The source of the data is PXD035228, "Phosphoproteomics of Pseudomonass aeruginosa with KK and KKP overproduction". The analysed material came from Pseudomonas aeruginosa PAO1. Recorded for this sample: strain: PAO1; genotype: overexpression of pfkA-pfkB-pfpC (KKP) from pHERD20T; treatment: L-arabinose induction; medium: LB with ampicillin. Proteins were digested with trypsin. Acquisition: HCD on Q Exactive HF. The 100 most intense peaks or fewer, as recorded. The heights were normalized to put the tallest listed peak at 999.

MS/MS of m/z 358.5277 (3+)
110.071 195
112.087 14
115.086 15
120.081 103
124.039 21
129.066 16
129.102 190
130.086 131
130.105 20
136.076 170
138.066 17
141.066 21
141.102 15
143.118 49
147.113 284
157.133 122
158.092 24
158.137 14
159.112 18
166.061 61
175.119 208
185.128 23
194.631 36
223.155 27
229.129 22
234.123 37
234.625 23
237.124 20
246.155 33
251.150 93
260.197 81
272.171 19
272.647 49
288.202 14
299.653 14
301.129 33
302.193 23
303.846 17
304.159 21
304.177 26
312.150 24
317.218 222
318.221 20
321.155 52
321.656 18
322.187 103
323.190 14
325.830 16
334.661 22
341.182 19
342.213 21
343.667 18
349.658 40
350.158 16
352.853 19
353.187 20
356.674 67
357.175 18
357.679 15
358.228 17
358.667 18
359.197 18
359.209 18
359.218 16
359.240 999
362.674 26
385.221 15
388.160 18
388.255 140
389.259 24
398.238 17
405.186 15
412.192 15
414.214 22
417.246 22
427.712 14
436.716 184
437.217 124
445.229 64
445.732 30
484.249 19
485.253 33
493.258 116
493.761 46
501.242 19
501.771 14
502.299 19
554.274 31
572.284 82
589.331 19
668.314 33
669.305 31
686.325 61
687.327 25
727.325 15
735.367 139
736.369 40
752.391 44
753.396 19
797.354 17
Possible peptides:
- AIHYSNAGLK [95%]
Mods: none
Elemental formula: C48H76N14O14
Share of listed intensity explained: 59%
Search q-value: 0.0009
Source protein: Lipid A deacylase PagL (pagL, Q9HVD1)
Protein positions: 147-156
Observed mass: 1072.561 Da
Assignments: 147.11 is y1, 317.22 is y3, 110.07 is immonium H, 129.10 is y1-18, 436.72 is y8-17^2, 136.08 is immonium Y, 388.26 is y4, 735.37 is y7-17, 130.09 is y1-17, 437.22 is y8-17^2 13C, 157.13 is a2, 493.26 is y9-17^2, 322.19 is b3, 251.15 is internal IH, 572.28 is b5, 260.20 is y2, 445.23 is y8^2, 686.33 is b6, 493.76 is y9-17^2 13C, 752.39 is y7, 736.37 is y7-17 13C, 234.12 is b4-18^2, 194.63 is y4^2, 668.31 is b6-18, 485.25 is b4, 301.13 is internal HY, 554.27 is b5-18, 669.31 is b6-17, 445.73 is y8^2 13C, 223.16 is internal IH-28, 304.18 is b3-18, 687.33 is b6 13C, 389.26 is y4 13C, 234.63 is b4-18^2 13C, 185.13 is b2, 334.66 is b6-18^2, 414.21 is internal IHY, 353.19 is prec-17^3 13C, 130.11 is y1-18 13C, 318.22 is y3 13C, 589.33 is y6, 753.40 is y7 13C, 352.85 is prec-17^3, 501.24 is internal IHYS, 502.30 is y5, 159.11 is y3^2, 388.16 is internal HYS, 343.67 is b6^2, 797.35 is b8-17, 129.07 is internal AG, 501.77 is y9^2, 323.19 is b3 13C, 158.14 is a2 13C